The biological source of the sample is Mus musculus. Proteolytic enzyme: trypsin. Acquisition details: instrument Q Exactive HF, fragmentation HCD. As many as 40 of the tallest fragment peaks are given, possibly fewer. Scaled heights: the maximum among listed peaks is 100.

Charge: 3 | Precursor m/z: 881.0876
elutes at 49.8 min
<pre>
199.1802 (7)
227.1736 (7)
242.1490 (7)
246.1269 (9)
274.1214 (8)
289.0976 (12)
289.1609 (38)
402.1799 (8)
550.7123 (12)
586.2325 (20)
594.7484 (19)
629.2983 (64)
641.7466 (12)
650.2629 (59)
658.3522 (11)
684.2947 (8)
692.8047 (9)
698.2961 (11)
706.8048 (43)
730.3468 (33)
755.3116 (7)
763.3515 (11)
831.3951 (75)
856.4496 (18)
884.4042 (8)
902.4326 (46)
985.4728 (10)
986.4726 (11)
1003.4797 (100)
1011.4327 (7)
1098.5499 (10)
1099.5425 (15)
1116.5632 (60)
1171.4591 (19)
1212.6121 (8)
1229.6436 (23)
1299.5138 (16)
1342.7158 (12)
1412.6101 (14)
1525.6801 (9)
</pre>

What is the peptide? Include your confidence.
C(cam)QLSHEGC(cam)QAQLLITATTPQDGGR
Chance of being right: 99%
Alternative assignments: none

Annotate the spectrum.
1003.4797,y10
831.3951,y8
629.2983,y6
1116.5632,y11
650.2629,b11^2
902.4326,y9
706.8048,b12^2
289.1609,y3
730.3468,y7
1229.6436,y12
586.2325,b10^2
1171.4591,b10
1299.5138,b11
1099.5425,y11-17
1412.6101,b12
289.0976,b2
550.7123,b9^2
1342.7158,y13
641.7466,b11-17^2
763.3515,b13^2
698.2961,b12-17^2
986.4726,y10-18 13C
1098.5499,y11-18
985.4728,y10-18
1525.6801,b13
402.1799,b3
1212.6121,y12-17
242.1490,int(QL)
755.3116,b6
199.1802,int(LL-28)
227.1736,int(LL)

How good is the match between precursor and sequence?
Theoretical m/z 881.0868; mass error +1.0 ppm.